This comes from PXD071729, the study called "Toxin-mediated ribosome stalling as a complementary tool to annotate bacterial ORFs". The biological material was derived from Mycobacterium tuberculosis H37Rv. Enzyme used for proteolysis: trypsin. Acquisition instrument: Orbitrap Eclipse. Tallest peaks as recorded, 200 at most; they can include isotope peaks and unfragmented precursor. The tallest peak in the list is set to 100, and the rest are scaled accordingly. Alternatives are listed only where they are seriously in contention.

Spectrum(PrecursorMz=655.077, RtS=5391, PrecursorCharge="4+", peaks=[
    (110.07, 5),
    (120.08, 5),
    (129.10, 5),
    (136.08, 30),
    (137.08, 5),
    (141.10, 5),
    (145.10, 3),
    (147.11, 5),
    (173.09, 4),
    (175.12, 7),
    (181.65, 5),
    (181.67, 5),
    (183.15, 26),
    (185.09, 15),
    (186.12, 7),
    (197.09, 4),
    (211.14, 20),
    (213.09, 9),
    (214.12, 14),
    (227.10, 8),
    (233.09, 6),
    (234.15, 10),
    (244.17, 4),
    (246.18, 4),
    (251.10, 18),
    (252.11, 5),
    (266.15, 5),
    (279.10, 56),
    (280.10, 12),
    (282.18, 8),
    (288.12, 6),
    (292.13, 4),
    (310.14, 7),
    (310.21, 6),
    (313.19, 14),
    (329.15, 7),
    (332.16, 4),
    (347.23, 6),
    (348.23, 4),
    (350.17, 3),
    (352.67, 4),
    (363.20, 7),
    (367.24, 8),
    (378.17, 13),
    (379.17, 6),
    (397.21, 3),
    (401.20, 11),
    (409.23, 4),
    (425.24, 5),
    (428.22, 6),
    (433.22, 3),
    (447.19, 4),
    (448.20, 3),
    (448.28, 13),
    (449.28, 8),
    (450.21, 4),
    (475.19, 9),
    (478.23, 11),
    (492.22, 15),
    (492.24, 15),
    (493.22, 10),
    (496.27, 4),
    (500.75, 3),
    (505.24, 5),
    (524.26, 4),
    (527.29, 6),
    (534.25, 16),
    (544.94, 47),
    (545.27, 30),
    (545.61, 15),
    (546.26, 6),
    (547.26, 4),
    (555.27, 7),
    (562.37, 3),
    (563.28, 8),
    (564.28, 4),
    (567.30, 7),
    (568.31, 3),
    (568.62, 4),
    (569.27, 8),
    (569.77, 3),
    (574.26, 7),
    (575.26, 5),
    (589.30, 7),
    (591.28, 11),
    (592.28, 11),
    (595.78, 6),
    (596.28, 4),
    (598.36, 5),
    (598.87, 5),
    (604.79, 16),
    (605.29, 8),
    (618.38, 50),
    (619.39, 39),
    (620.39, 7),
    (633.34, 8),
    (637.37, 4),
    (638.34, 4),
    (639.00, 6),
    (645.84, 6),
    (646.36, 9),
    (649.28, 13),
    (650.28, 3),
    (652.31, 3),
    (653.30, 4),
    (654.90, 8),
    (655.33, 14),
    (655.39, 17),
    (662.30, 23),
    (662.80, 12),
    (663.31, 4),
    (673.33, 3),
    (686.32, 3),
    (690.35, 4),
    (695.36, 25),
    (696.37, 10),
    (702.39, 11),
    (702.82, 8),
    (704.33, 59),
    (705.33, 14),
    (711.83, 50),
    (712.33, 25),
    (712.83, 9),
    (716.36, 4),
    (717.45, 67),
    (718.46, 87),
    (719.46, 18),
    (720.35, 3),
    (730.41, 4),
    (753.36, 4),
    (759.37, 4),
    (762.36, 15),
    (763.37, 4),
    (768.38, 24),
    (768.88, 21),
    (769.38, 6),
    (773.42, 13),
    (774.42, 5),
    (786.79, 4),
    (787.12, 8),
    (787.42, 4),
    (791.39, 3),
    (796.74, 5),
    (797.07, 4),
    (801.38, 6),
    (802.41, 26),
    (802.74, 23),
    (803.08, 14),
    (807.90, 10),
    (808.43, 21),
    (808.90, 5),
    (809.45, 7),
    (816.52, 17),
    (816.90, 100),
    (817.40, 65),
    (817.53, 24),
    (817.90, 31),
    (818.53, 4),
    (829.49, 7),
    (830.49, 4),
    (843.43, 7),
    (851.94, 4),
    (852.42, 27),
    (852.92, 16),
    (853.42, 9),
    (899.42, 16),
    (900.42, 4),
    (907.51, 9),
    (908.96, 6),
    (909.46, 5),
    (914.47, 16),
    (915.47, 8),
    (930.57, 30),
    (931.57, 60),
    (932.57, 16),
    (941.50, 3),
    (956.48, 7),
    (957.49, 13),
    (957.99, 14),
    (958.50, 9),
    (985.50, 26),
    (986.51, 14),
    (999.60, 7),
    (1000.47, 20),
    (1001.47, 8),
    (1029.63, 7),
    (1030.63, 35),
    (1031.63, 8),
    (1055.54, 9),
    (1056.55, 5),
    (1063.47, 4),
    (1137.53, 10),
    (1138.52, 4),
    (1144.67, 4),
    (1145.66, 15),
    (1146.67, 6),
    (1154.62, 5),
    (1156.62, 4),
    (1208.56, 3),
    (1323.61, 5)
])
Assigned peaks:
110.07	imm(H)
175.12	y1
183.15	internal PL-CO
185.09	a2
211.14	internal PL
213.09	b2
227.10	internal PE
266.15	internal PPA
282.18	internal PLA
292.13	b3-H2O
310.14	b3
310.21	internal PLV
363.20	internal PPPA
425.24	internal PLVD
450.21	y8^2+
478.23	b5
492.22	y9-NH3^2+
534.25	y5
544.94	y15^3+
545.27	y15^3+ 13C
545.61	y15^3+ 13C2
568.62	y16^3+
569.27	y10^2+
569.77	y10^2+ 13C
589.30	internal PPPAPE
595.78	y11-H2O^2+
596.28	y11-H2O^2+ 13C
604.79	y11^2+
605.29	y11^2+ 13C
633.34	internal PLVDAH
649.28	y6
650.28	y6 13C
662.30	y12^2+
662.80	y12^2+ 13C
663.31	y12^2+ 13C2
686.32	b7-H2O
695.36	b20^3+
702.82	y13-H2O^2+
704.33	b7
705.33	b7 13C
711.83	y13^2+
712.33	y13^2+ 13C
712.83	y13^2+ 13C2
759.37	y14-H2O^2+
762.36	y7
763.37	y7 13C
768.38	y14^2+
768.88	y14^2+ 13C
769.38	y14^2+ 13C2
791.39	b23^3+
801.38	b8
802.41	y23^3+
802.74	y23^3+ 13C
803.08	y23^3+ 13C2
807.90	y15-H2O^2+
816.90	y15^2+
817.40	y15^2+ 13C
817.90	y15^2+ 13C2
852.42	y16^2+
852.92	y16^2+ 13C
853.42	y16^2+ 13C2
899.42	y8
900.42	y8 13C
908.96	y17^2+
909.46	y17^2+ 13C
914.47	b9
915.47	b9 13C
957.49	y18^2+
957.99	y18^2+ 13C
958.50	y18^2+ 13C2
985.50	b10
986.51	b10 13C
1000.47	y9
1001.47	y9 13C
1137.53	y10
1208.56	y11
Top candidate: DPPPAPEPLAPLVDAHTHLDAC[Carbamidomethyl]GAR, probability 98%
Mods: carbamidomethylation on C22
Monoisotopic mass: 2616.2755 Da
From protein: DNAase (tatD, A0A0E7YUK4)
Position in protein: 12-36
Taxon: Mycobacterium tuberculosis
Measured neutral mass: 2616.279 Da
Looks chimeric with: YDVNVVGLTLSK, charge 2, m/z 654.36; its peaks: y1 147.11, y2 234.15, b2 279.10, y3 347.23, b3 378.17, y4 448.28, b5 591.28, y6 618.38, b6 690.35, y7 717.45, y8 816.52, y9 930.57, y10 1029.63, y11 1144.67